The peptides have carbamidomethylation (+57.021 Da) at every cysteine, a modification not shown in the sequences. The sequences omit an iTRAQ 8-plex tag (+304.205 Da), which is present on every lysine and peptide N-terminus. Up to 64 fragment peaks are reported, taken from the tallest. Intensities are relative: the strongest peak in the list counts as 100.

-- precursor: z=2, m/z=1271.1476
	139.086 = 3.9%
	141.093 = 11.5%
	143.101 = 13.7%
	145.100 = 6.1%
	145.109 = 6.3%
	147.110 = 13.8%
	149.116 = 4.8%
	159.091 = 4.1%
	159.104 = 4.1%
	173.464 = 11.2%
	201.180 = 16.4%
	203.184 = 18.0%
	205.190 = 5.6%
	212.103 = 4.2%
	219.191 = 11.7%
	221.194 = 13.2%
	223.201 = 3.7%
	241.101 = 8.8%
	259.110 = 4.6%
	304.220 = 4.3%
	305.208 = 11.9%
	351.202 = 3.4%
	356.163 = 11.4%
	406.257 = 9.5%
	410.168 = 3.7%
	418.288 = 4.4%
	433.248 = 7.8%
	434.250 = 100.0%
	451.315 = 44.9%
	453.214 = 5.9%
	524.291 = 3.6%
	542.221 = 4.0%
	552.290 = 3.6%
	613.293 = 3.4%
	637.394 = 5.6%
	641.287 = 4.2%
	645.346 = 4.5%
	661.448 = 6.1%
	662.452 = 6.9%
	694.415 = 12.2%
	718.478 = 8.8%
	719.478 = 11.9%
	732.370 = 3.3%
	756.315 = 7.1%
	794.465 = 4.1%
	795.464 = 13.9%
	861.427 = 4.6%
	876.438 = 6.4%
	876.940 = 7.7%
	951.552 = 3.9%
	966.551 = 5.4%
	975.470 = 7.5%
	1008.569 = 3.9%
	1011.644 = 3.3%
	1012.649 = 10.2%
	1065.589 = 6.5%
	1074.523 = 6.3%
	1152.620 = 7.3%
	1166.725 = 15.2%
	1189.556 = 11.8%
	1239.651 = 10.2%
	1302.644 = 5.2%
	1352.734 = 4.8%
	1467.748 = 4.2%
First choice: EPNSENVDISSGGGVTGWK
ID confidence: 0.99
Alternatives: -
Mods: only the fixed ones
Theoretical neutral mass: 2540.2968 Da
Share of listed intensity explained: 49%
Precursor neutral mass: 2540.281 Da
Explained peaks: 159.091 -> W immonium, 212.103 -> internal PN, 305.208 -> whole tag, 406.257 -> a1, 434.250 -> b1, 451.315 -> y1, 637.394 -> y2, 641.287 -> internal PNSENV, 645.346 -> b3, 694.415 -> y3, 732.370 -> b4, 795.464 -> y4, 861.427 -> b5, 951.552 -> y6, 975.470 -> b6, 1008.569 -> y7, 1065.589 -> y8, 1074.523 -> b7, 1152.620 -> y9, 1189.556 -> b8, 1239.651 -> y10, 1302.644 -> b9, 1352.734 -> y11, 1467.748 -> y12

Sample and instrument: Sample organism: Sus scrofa domesticus. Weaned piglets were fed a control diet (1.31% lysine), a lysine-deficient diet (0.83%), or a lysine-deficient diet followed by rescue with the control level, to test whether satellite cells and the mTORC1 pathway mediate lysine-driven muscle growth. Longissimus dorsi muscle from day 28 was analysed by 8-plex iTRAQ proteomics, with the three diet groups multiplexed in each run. Sample conditions: run type: fraction series; strain: Duroc x Landrace x Large White crossbred; material: longissimus dorsi skeletal muscle; multiplexed diets: control (1.31% lysine), lysine deficiency (0.83% lysine), lysine rescue, pooled reference; fraction: 10. The digestion used trypsin. How were the spectra acquired? On Orbitrap Fusion, using HCD.